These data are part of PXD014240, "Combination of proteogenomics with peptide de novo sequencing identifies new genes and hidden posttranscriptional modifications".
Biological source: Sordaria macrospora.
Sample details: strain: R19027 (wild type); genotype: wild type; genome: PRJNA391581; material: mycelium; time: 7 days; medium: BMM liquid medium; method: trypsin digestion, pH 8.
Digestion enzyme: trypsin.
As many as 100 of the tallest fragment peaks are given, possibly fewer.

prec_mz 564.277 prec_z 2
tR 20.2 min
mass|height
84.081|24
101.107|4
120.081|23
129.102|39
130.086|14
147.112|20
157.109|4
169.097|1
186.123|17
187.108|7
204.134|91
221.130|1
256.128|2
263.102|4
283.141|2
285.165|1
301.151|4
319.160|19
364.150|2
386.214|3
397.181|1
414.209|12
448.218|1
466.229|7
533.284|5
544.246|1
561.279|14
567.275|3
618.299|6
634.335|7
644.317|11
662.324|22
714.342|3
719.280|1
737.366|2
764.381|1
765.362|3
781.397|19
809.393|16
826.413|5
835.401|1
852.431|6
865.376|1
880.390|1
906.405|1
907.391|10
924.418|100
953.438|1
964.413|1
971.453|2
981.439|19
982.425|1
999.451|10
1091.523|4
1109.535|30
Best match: RGAEFTFDGK
Confidence in the match: 99%
Modified residues: none
Theoretical neutral mass: 1126.5407 Da
Cleavages seen: 8 of 9
Source protein: Phosphoribulokinase/uridine kinase domain-containing protein (SMACR_05577, A0A8S8ZCX4)
Protein's organism: Sordaria macrospora
Measured neutral mass: 1126.539 Da
Residues the ladder does not order: G2-A3
Fragment matches: y1 (147.112) | y2 (204.134) | y3 (319.160) | y4 (466.229) | y5 (567.275) | y6 (714.342) | y9 (971.453) | b3 (285.165) | b4 (414.209) | b5 (561.279) | b6 (662.324) | b7 (809.393) | b8 (924.418) | b9 (981.439) | y1-H2O (129.102) | y1-NH3 (130.086) | y2-H2O (186.123) | y2-NH3 (187.108) | y3-H2O (301.151) | y4-H2O (448.218) | y9-H2O (953.438) | b4-NH3 (397.181) | b5-NH3 (544.246) | b6-H2O (644.317) | b8-H2O (906.405) | b8-NH3 (907.391) | b9-NH3 (964.413) | a4 (386.214) | a5 (533.284) | a7 (781.397) | int(FD) (263.102) | int(TFD) (364.150) | imm(K-NH3) (84.081) | imm(K) (101.107) | imm(F) (120.081)